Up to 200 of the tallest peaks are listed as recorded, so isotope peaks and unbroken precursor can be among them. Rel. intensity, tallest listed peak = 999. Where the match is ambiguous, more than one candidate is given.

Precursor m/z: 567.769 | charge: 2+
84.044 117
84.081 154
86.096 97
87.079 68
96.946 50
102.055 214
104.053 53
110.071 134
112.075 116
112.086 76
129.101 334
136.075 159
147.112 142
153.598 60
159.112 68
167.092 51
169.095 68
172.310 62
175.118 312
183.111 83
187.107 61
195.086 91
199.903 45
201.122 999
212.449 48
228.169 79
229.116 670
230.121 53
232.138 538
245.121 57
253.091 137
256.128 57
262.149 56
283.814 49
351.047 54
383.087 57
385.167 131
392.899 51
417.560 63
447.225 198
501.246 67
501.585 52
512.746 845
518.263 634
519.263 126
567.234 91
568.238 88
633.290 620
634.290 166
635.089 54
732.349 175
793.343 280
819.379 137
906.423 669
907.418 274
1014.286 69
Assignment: VESSVDAGQSR
How sure: 0.99
Molecular formula: C44H75N15O20
Calculated mass: 1133.5313 Da
Share of listed intensity explained: 57%
Backbone bonds with an ion: 8 of 10
Residues whose order the peaks leave open: V1-E2, G8-Q9
Annotated peaks:
* 84.044 = imm(E-H2O)
* 102.055 = imm(E)
* 112.086 = imm(R-NH3)
* 159.112 = SV-CO internal
* 169.095 = SV-H2O internal
* 175.118 = y1
* 187.107 = SV internal
* 201.122 = a2
* 229.116 = b2
* 230.121 = b2 isotope
* 245.121 = y2-NH3
* 262.149 = y2
* 385.167 = b4-H2O
* 447.225 = y4
* 518.263 = y5
* 519.263 = y5 isotope
* 633.290 = y6
* 634.290 = y6 isotope
* 732.349 = y7
* 819.379 = y8
* 906.423 = y9
* 907.418 = y9 isotope

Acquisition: The biological material was derived from Nitrospira moscoviensis. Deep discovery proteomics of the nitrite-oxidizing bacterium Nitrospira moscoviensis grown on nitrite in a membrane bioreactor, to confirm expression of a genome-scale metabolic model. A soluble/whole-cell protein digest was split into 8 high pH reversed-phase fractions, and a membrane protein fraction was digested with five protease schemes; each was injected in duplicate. Recorded for this sample: run type: fraction series; strain: M-1; genome: NZ_CP011801.1; material: cells; medium: NOB mineral salts medium with nitrite; setting: membrane bioreactor, steady state; extract: soluble protein fraction, high pH reversed-phase fractionated; fraction: high pH fraction 1. Digest: trypsin. Mass spectrometer: Q Exactive.